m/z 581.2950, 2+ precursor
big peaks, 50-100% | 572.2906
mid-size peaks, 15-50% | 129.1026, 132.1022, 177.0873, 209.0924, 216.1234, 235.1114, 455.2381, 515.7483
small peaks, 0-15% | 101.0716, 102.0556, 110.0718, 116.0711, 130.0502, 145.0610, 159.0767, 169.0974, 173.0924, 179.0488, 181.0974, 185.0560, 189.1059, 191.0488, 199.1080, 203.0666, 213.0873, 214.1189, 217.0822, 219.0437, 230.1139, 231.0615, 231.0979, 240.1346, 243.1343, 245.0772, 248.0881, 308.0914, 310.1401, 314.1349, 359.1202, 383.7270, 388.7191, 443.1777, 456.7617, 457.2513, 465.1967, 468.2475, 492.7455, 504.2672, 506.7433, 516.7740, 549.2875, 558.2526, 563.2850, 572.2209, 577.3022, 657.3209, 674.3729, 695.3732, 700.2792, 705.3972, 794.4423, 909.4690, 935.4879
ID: EPTEKKVDCI (prob. 99%)
PTMs: none; Monoisotopic mass: 1160.5747 Da; Precursor error: +0.6 ppm; Source protein: N(4)-(beta-N-acetylglucosaminyl)-L-asparaginase (Aga, Q64191); Position in protein: 337-346; Taxon: Mus musculus; Order not shown by the fragments: T3-E4, K6-D8
What each peak is:
a1 102.0556
y1 132.1022
int. DC-CO 191.0488
a2 199.1080
b2-H2O 209.0924
int. TE-H2O 213.0873
int. DC 219.0437
int. TE 231.0979
y2 235.1114
b3-H2O 310.1401
b8-H2O²⁺ 455.2381
y8²⁺ 468.2475
b9-H2O²⁺ 506.7433
b9²⁺ 515.7483
y9²⁺ 516.7740
p-H2O²⁺ 572.2906
y5 577.3022
b6-H2O 695.3732
y6 705.3972
b7-H2O 794.4423
b8-H2O 909.4690
y8 935.4879

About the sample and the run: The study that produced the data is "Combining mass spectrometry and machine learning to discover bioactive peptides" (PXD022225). The origin of the sample is Mus musculus. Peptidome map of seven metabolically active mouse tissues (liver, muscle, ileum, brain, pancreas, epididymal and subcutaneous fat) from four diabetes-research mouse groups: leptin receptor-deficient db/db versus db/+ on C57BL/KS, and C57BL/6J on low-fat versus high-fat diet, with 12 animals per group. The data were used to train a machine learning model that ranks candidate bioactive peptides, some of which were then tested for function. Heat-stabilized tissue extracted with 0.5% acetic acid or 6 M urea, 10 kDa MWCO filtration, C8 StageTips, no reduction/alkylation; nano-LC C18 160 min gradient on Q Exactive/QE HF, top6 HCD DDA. Sample details: material: liver; strain: C57BL/KS; genotype: Lepr db/+; health: lean control; time: age 15 weeks. These peptides were analyzed without prior protease digestion. Fragmented by HCD.